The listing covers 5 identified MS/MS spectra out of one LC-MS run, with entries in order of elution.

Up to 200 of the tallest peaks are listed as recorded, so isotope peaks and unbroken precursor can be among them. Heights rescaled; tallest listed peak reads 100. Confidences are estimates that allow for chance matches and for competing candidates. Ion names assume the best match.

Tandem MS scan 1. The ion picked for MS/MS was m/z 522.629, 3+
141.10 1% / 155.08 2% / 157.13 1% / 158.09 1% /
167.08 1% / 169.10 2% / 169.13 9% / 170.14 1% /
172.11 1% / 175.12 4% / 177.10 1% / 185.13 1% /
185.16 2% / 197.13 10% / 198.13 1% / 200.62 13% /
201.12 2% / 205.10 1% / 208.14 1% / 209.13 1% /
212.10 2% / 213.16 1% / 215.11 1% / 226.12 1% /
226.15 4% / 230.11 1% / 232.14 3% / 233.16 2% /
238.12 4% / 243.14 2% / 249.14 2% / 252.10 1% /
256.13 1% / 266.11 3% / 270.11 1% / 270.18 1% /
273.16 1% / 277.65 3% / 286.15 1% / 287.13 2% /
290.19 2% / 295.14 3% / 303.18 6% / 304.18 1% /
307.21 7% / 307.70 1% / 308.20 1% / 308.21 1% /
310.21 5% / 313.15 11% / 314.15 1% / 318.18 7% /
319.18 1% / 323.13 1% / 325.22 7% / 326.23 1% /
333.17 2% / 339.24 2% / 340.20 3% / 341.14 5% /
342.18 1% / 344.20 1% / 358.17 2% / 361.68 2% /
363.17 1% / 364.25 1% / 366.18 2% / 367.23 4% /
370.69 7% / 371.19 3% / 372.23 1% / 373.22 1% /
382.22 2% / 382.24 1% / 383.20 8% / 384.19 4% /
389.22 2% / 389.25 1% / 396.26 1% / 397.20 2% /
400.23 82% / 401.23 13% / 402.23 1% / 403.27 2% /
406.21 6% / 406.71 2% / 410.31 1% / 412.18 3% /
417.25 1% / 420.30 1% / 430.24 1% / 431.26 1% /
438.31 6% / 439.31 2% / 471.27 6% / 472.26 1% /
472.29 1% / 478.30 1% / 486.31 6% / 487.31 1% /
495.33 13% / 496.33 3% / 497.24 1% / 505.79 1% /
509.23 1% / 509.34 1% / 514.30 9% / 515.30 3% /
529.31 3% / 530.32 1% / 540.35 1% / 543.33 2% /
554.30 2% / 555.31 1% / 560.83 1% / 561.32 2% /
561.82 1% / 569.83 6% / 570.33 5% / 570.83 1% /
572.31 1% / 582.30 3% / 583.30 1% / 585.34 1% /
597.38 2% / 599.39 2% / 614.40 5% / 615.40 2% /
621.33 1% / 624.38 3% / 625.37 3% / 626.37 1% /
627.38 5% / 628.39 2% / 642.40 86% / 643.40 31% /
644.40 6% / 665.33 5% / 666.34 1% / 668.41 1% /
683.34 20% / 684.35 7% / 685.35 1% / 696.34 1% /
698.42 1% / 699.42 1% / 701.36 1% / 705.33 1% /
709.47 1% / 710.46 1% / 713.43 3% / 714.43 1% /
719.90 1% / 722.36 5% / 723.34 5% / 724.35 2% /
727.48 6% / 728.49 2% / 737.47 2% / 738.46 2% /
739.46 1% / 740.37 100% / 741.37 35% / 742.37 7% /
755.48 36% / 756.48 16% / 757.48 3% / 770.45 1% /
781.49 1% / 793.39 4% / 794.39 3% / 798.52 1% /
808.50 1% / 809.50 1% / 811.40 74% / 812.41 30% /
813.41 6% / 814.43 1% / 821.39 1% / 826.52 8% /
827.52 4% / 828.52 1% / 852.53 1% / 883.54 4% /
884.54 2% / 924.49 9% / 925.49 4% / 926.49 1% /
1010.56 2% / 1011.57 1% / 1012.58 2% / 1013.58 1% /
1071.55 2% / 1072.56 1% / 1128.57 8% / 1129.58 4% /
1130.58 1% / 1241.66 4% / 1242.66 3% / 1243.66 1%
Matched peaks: 740.37 y8, 642.40 b6, 400.23 y4, 811.40 y9, 755.48 b7, 741.37 y8 isotope, 643.40 b6 isotope, 812.41 y9 isotope, 683.34 y7, 756.48 b7 isotope, 200.62 y4²⁺, 495.33 b5, 401.23 y4 isotope, 197.13 int PV, 514.30 int PVIGF, 169.13 int PV-CO, 924.49 y10, 383.20 y4-NH3, 1128.57 y12, 826.52 b8, 370.69 y8²⁺, 684.35 y7 isotope, 307.21 b3-H2O, 318.18 int IGF, 325.22 b3, 742.37 y8 2nd isotope, 303.18 y3, 813.41 y9 2nd isotope, 644.40 b6 2nd isotope, 471.27 y5, 727.48 a7, 438.31 b4, 406.21 y9²⁺, 722.36 y8-H2O, 341.14 int AGET[Dehydrated], 665.33 y7-H2O, 723.34 y8-NH3, 627.38 int PVIGFI, 310.21 int PVI, 614.40 a6, 226.15 b2, 175.12 y1, 925.49 y10 isotope, 367.23 int PVIG, 1129.58 y12 isotope, 793.39 y9-H2O, 1241.66 y13, 883.54 b9, 827.52 b8 isotope, 625.37 b6-NH3, 757.48 b7 2nd isotope, 232.14 y2, 277.65 y6²⁺, 496.33 b5 isotope, 624.38 b6-H2O, 515.30 int PVIGF isotope, 1242.66 y13 isotope, 371.19 int IAGE, 389.22 int GFIA, 333.17 y7-H2O²⁺, 201.12 y4²⁺ isotope, 884.54 b9 isotope, 382.22 y4-H2O, 554.30 y6, 728.49 a7 isotope, 155.08 int T[Dehydrated]A, 737.47 b7-H2O, 406.71 y9²⁺ isotope, 1071.55 y11, 738.46 b7-NH3, 169.10 int AP, 615.40 a6 isotope, 361.68 y8-H2O²⁺, 397.20 y9-H2O²⁺, 185.16 int VI-CO, 1012.58 b10, 724.35 y8-NH3 isotope, 628.39 int PVIGFI isotope, 439.31 b4 isotope, 666.34 y7-H2O isotope, 205.10 int GF, 270.11 int GET[Dehydrated], 1130.58 y12 2nd isotope, 286.15 y3-NH3, 185.13 int IA, 798.52 a8, 252.10 int GET[Dehydrated]-H2O, 417.25 int VIGF, 158.09 y1-NH3, 342.18 y7²⁺, 213.16 int VI, 177.10 int GF-CO, 270.18 int VIG, 420.30 b4-H2O, 209.13 b2-NH3, 402.23 y4 2nd isotope, 626.37 b6-NH3 isotope, 141.10 int AP-CO, 308.20 b3-NH3, 685.35 y7 2nd isotope, 926.49 y10 2nd isotope, 410.31 a4, 198.13 int PV isotope, 1072.56 y11 isotope, 431.26 int IGFI, 1243.66 y13 2nd isotope, 326.23 b3 isotope, 215.11 y2-NH3, 739.46 b7-NH3 isotope, 319.18 int IGF isotope, 1013.58 b10 isotope, 808.50 b8-H2O, 828.52 b8 2nd isotope, 226.12 int PAG, 478.30 b5-NH3, 472.26 y5 isotope, 308.21 b3-H2O isotope, 157.13 int IA-CO, 208.14 b2-H2O, 170.14 int PV-CO isotope, 304.18 y3 isotope, 555.31 y6 isotope, 621.33 y13²⁺
Possible peptides:
  KPVIGFIAGET[Dehydrated]APAGR (90%)

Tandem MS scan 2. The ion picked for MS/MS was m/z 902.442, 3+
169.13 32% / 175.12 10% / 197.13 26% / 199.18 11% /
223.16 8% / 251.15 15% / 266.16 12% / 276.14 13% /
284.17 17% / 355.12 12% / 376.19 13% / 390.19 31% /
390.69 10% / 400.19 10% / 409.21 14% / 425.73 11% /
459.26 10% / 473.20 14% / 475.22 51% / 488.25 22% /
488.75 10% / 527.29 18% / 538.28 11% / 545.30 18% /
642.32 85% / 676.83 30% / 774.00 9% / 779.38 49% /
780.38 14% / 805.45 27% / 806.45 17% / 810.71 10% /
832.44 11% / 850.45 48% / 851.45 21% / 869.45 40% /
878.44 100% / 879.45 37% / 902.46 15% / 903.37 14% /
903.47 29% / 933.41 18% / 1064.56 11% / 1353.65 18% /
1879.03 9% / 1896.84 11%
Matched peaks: 878.44 b7, 642.32 b5, 475.22 int PVYD, 779.38 b6, 850.45 a7, 869.45 y7, 879.45 b7 isotope, 169.13 int VP-CO, 390.19 b6²⁺, 676.83 b11²⁺, 805.45 y7-CH4SO, 197.13 int VP, 488.25 b8²⁺, 851.45 a7 isotope, 527.29 b4, 806.45 y7-CH4SO isotope, 284.17 y2, 251.15 int IH, 780.38 b6 isotope, 473.20 int PLM[Oxidation]D, 266.16 y2-H2O, 390.69 b6²⁺ isotope, 400.19 int QRN[Deamidated], 488.75 b8²⁺ isotope, 223.16 int IH-CO
Possible peptides:
  IEQRN[Deamidated]HVPVYDLNQEPLM[Oxidation]DIHK (85%)
  something else (15%)

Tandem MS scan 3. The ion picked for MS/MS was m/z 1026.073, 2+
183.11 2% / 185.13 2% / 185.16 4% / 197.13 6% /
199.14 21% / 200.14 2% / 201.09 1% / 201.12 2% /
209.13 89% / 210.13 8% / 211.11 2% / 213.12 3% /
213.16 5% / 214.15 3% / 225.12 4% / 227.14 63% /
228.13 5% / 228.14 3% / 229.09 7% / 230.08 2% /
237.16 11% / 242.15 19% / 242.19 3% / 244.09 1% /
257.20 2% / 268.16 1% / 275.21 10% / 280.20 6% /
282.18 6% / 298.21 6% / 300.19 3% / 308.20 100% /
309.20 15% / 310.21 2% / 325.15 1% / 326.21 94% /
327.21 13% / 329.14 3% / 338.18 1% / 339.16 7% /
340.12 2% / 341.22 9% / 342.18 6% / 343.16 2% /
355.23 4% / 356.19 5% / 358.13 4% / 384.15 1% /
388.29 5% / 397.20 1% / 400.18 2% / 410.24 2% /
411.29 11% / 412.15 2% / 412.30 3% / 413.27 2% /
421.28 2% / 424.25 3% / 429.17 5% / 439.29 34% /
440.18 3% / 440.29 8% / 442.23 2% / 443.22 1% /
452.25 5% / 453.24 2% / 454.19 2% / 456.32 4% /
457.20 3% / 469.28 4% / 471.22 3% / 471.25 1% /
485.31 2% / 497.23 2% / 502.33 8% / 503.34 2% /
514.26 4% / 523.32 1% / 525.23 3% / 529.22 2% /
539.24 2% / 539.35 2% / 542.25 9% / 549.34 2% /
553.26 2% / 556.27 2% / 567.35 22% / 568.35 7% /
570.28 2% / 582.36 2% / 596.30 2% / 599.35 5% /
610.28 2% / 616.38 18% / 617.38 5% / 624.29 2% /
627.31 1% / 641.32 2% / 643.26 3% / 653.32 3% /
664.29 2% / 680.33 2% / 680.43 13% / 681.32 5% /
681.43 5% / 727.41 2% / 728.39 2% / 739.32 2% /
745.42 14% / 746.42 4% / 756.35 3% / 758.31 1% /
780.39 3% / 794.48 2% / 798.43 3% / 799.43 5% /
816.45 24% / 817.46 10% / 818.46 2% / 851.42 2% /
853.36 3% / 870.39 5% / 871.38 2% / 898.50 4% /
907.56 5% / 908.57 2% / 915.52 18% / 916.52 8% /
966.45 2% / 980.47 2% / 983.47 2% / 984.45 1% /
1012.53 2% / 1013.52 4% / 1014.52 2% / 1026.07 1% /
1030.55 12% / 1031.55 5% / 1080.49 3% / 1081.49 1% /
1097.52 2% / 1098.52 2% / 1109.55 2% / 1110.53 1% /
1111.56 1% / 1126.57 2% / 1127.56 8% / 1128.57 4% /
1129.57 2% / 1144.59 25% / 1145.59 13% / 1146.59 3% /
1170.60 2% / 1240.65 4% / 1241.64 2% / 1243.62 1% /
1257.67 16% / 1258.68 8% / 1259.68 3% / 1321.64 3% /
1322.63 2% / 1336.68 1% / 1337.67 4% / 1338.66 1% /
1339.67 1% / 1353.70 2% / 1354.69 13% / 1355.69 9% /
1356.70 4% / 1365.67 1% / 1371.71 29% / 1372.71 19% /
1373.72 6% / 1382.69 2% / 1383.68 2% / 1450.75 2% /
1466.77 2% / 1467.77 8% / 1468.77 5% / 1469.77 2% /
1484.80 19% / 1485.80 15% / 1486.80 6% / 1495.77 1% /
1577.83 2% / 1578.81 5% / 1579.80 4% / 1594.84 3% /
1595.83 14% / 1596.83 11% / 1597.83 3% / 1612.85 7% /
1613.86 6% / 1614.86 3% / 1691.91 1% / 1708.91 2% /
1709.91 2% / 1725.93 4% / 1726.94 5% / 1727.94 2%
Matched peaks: 308.20 b3-H2O, 326.21 b3, 209.13 b2-H2O, 227.14 b2, 439.29 b4, 1371.71 y12, 1144.59 y10, 816.45 y7, 567.35 b5, 199.14 a2, 242.15 int IQ, 1372.71 y12 isotope, 1484.80 y13, 616.38 y5, 915.52 y8, 1257.67 y11, 1485.80 y13 isotope, 309.20 b3-H2O isotope, 745.42 y6, 1595.83 y14-NH3, 680.43 b6, 1145.59 y10 isotope, 327.21 b3 isotope, 1354.69 y12-NH3, 1030.55 y9, 1596.83 y14-NH3 isotope, 411.29 a4, 817.46 y7 isotope, 275.21 y2, 1355.69 y12-NH3 isotope, 341.22 int VIQ, 1127.56 y10-NH3, 1258.68 y11 isotope, 440.29 b4 isotope, 916.52 y8 isotope, 502.33 y4, 1467.77 y13-NH3, 210.13 b2-H2O isotope, 1612.85 y14, 229.09 int NN, 568.35 b5 isotope, 342.18 int NLN, 282.18 int SVI-H2O, 1613.86 y14 isotope, 1486.80 y13 2nd isotope, 1373.72 y12 2nd isotope, 298.21 a3, 356.19 int QLN, 1031.55 y9 isotope, 228.13 int LN, 799.43 y7-NH3, 213.16 int VI, 1726.94 y15 isotope, 599.35 y5-NH3, 429.17 int AENN, 681.43 b6 isotope, 388.29 y3, 1468.77 y13-NH3 isotope, 617.38 y5 isotope, 907.56 b8, 1725.93 y15, 898.50 y8-NH3, 469.28 int IQLN, 185.16 int VI-CO, 1240.65 y11-NH3, 1356.70 y12-NH3 2nd isotope, 358.13 int ENN, 1128.57 y10-NH3 isotope, 1013.52 y9-NH3, 355.23 int IQL, 746.42 y6 isotope, 1597.83 y14-NH3 2nd isotope, 457.20 int NLND, 214.15 int IQ-CO, 228.14 b2 isotope, 329.14 int NDV, 1259.68 y11 2nd isotope, 1594.84 y14-H2O, 1146.59 y10 2nd isotope, 471.22 int ENNL, 412.30 a4 isotope, 300.19 int SVI, 242.19 int LK, 1614.86 y14 2nd isotope, 230.08 int ND, 340.12 int ENN-H2O, 727.41 y6-H2O, 343.16 int LND, 1129.57 y10-NH3 2nd isotope, 200.14 int LN-CO, 485.31 y4-NH3, 421.28 b4-H2O, 1709.91 y15-NH3 isotope, 728.39 y6-NH3, 400.18 int NDVA, 1012.53 y9-H2O, 1727.94 y15 2nd isotope, 539.35 a5, 257.20 y2-H2O, 503.34 y4 isotope, 1353.70 y12-H2O, 549.34 b5-H2O, 818.46 y7 2nd isotope, 794.48 b7, 1469.77 y13-NH3 2nd isotope, 908.57 b8 isotope, 1014.52 y9-NH3 isotope, 1126.57 y10-H2O, 1708.91 y15-NH3, 442.23 int LNDV, 244.09 int EN, 201.09 int AE, 1026.07 precursor²⁺
Possible peptides:
  [Delta:H(2)C(2)]-ISVIQLNLNDVAENNLKK (90%)

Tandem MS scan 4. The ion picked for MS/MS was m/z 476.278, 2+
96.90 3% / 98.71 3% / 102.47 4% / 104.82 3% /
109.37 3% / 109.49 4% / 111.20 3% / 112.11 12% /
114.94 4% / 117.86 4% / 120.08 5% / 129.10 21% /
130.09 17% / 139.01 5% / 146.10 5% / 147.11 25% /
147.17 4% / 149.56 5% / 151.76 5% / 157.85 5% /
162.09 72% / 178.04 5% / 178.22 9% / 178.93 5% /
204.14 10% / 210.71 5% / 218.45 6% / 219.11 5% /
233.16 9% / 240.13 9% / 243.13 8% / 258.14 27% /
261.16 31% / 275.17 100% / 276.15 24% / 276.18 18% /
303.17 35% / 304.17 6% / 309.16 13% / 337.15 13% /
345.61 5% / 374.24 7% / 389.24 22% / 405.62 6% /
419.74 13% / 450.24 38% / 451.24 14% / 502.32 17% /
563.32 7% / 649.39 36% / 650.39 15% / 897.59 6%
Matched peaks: 275.17 a2, 450.24 b3, 649.39 y5, 303.17 b2, 261.16 int FL, 258.14 y2-H2O, 147.11 y1, 276.15 y2, 389.24 y3, 129.10 y1-H2O, 276.18 a2 isotope, 502.32 y4, 130.09 y1-NH3, 650.39 y5 isotope, 451.24 b3 isotope, 112.11 a1, 233.16 int FL-CO, 243.13 int LE, 374.24 int FLL, 563.32 b4, 304.17 b2 isotope, 120.08 immonium F
Possible peptides:
  [Delta:H(2)C(2)]-LYFLLEK (85%)
  something else (15%)

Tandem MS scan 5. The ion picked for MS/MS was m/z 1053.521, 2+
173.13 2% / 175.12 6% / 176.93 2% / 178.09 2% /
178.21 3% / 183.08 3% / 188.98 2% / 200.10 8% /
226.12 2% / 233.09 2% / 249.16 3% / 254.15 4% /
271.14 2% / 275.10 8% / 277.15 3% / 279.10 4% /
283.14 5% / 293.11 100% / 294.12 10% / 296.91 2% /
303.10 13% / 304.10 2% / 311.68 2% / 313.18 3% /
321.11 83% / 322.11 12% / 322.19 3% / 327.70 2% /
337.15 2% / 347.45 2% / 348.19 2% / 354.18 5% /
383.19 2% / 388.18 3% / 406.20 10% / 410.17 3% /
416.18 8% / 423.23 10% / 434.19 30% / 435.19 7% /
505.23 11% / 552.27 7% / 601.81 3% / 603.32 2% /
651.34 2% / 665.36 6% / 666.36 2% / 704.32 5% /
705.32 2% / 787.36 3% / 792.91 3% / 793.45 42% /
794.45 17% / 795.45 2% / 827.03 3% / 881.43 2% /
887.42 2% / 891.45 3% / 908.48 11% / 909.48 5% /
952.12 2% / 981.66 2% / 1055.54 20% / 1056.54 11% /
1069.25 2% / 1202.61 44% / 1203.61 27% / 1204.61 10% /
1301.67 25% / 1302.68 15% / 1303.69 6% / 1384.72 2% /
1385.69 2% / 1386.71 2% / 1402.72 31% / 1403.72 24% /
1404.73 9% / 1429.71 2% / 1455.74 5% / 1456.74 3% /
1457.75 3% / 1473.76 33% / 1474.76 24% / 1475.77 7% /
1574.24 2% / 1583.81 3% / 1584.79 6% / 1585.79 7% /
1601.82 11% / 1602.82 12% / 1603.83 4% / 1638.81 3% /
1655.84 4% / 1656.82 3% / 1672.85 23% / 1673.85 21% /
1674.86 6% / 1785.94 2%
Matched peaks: 293.11 a2, 321.11 b2, 1202.61 y9, 793.45 y6, 1473.76 y12, 1402.72 y11, 434.19 b3, 1203.61 y9 isotope, 1301.67 y10, 1474.76 y12 isotope, 1403.72 y11 isotope, 1672.85 y14, 1673.85 y14 isotope, 1055.54 y8, 794.45 y6 isotope, 1302.68 y10 isotope, 303.10 b2-H2O, 322.11 b2 isotope, 1602.82 y13 isotope, 505.23 b4, 908.48 y7, 1601.82 y13, 1056.54 y8 isotope, 1204.61 y9 2nd isotope, 406.20 a3, 423.23 y3, 294.12 a2 isotope, 1404.73 y11 2nd isotope, 416.18 b3-H2O, 200.10 int AQ, 1585.79 y13-NH3 isotope, 1475.77 y12 2nd isotope, 552.27 y4, 435.19 b3 isotope, 1674.86 y14 2nd isotope, 665.36 y5, 1303.69 y10 2nd isotope, 1584.79 y13-NH3, 175.12 y1, 704.32 b6, 909.48 y7 isotope, 1455.74 y12-H2O, 1603.83 y13 2nd isotope, 1655.84 y14-NH3, 249.16 int YI-CO, 1457.75 y12-H2O 2nd isotope, 891.45 y7-NH3, 1583.81 y13-H2O, 787.36 b7-H2O, 1456.74 y12-H2O isotope, 277.15 int YI, 313.18 int IAQ, 601.81 y9²⁺, 792.91 y13-NH3²⁺, 410.17 int FFD, 322.19 y2, 795.45 y6 2nd isotope, 1385.69 y11-NH3, 304.10 b2-H2O isotope, 705.32 b6 isotope, 1384.72 y11-H2O, 1785.94 y15, 348.19 int YIA, 887.42 b8-NH3, 666.36 y5 isotope, 271.14 int AQA, 651.34 y10²⁺
Possible peptides:
  [Acetyl]-DYIAQATVFFDKIETFR (85%)
  something else (15%)

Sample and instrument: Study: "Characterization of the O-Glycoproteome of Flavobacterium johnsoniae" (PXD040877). The sample was prepared from Flavobacterium johnsoniae UW101. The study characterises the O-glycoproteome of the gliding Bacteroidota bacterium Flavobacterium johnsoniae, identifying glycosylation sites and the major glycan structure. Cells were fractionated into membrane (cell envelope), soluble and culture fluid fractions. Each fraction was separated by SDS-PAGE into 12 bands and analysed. The sample was digested using trypsin. Instrument | Orbitrap Fusion Lumos.